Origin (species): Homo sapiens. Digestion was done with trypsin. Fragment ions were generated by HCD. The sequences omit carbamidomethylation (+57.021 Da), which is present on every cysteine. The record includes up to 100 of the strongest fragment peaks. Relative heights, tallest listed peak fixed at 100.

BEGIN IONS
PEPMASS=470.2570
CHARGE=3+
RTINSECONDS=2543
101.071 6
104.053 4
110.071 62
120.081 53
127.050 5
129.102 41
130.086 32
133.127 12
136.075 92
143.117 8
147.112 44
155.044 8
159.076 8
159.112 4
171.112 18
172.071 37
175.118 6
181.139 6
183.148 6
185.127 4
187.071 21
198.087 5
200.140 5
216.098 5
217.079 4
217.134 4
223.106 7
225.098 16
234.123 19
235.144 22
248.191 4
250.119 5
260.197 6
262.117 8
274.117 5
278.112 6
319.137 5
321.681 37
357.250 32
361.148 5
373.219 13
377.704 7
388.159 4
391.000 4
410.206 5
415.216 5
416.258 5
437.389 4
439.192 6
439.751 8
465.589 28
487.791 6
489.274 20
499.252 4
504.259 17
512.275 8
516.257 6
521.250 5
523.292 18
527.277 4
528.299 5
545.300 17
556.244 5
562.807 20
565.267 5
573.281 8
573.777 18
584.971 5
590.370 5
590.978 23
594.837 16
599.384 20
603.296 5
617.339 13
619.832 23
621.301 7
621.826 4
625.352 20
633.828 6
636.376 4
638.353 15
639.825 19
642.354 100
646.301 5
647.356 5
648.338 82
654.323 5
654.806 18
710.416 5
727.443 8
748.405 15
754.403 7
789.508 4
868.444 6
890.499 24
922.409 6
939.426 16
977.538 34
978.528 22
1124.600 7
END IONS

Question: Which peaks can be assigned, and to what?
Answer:
  147.112 y1 +K
  260.197 y2 +L
  357.250 y3 +P
  599.384 y5 +KN
  727.443 y6 +Q
  890.499 y7 +Y
  977.538 y8 +S
  489.274 y8^2
  1124.600 y9 +F
  562.807 y9^2
  619.832 y10^2 +N
  648.338 y11^2 +G
  171.112 b2 +LG
  129.102 y1-18
  130.086 y1-17
  710.416 y6-17
  639.825 y11-17^2
  143.117 a2
  319.137 internal GNF
  101.071 imm Q
  120.081 imm F
  136.075 imm Y

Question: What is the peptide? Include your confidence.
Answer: LGNFSYQKNPLK
Reliability: secure, 99%